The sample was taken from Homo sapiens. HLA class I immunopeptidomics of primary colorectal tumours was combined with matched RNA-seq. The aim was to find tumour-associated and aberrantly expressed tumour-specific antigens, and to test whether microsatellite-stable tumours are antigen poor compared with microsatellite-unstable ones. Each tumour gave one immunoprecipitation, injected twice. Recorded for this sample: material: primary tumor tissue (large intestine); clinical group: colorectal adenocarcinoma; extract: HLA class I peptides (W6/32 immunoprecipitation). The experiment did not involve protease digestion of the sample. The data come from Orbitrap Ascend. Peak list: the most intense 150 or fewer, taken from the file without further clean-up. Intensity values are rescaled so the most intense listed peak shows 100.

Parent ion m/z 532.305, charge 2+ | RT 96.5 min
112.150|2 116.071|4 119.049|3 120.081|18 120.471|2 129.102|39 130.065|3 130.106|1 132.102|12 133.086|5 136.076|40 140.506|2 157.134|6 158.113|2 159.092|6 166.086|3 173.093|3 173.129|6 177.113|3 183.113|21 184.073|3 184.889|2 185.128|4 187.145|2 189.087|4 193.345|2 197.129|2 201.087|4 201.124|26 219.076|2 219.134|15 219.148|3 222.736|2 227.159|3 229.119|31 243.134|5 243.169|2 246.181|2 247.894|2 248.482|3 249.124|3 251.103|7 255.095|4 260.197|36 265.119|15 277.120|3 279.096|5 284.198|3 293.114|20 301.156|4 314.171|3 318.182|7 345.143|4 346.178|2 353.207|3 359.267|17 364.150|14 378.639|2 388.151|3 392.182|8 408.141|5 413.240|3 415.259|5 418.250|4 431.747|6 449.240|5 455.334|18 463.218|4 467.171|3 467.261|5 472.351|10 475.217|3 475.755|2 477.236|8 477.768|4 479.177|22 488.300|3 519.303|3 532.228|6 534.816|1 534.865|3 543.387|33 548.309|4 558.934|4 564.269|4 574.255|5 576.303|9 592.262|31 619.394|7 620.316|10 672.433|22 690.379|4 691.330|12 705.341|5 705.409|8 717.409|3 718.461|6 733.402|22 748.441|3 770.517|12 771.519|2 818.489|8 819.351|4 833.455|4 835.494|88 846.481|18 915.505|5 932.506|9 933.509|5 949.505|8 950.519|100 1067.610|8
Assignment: IDYEAIVKL (very high, 99%)
Modifications: none
Chemical formula: C50H82N10O15
Theoretical neutral mass: 1062.5961 Da
Matched intensity: 58%
Bond coverage: 8 of 8
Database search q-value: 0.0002
Measured neutral mass: 1062.595 Da
Ion assignments: 132.102 [y1], 260.197 [y2], 359.267 [y3], 472.351 [y4], 543.387 [y5], 672.433 [y6], 835.494 [y7], 418.250 [y7++], 950.519 [y8], 229.119 [b2], 392.182 [b3], 592.262 [b5], 705.341 [b6], 932.506 [b8], 243.169 [y2-NH3], 574.255 [b5-H2O], 201.124 [a2], 564.269 [a5], 157.134 [int. AI-CO], 173.093 [int. EA-CO], 185.128 [int. AI], 201.087 [int. EA], 251.103 [int. DY-CO], 265.119 [int. YE-CO], 279.096 [int. DY], 284.198 [int. AIV], 293.114 [int. YE], 314.171 [int. EAI], 364.150 [int. YEA], 408.141 [int. DYE], 413.240 [int. EAIV], 477.236 [int. YEAI], 479.177 [int. DYEA], 136.076 [immonium Y], 933.509 [b8 M+1]